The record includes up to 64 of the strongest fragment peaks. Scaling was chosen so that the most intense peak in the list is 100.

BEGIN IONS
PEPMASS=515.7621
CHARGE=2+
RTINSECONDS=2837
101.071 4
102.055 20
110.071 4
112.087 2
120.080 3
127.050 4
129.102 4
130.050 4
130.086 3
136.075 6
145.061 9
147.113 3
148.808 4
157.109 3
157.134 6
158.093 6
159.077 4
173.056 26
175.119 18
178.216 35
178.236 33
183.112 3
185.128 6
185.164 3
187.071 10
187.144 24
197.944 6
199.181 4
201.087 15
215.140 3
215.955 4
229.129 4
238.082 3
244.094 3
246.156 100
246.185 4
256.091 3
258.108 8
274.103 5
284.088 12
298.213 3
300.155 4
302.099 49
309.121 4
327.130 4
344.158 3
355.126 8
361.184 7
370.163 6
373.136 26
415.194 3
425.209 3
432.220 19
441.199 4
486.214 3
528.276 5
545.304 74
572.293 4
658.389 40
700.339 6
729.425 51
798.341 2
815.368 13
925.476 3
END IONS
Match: DGEAILADAR
Match confidence: 99%
Monoisotopic mass: 1029.5091 Da
Error: +0.5 ppm
Share of listed intensity explained: 71%
Backbone bonds with an ion: 8 of 9
Neutral mass: 1029.510 Da
Explained peaks:
102.055 imm(E)
112.087 imm(R-17)
145.061 a2
157.109 y1-18
157.134 AI-28 internal
158.093 y1-17
159.077 GE-28 internal
173.056 b2
175.119 y1
185.128 AI internal
187.071 GE internal
201.087 EA internal
229.129 y2-17
246.156 y2
258.108 GEA internal
274.103 a3
284.088 b3-18
298.213 AIL internal
300.155 LAD internal
302.099 b3
344.158 y3-17
355.126 b4-18
361.184 y3
373.136 b4
415.194 y4-17
432.220 y4
528.276 y5-17
545.304 y5
658.389 y6
729.425 y7

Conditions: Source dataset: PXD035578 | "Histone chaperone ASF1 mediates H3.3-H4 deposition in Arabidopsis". The sample originates from Arabidopsis thaliana. Sample conditions: strain: Col-0; method: IP-MS, 140 min gradient, Orbitrap. Protease for the digest: trypsin. Precursors were fragmented using HCD.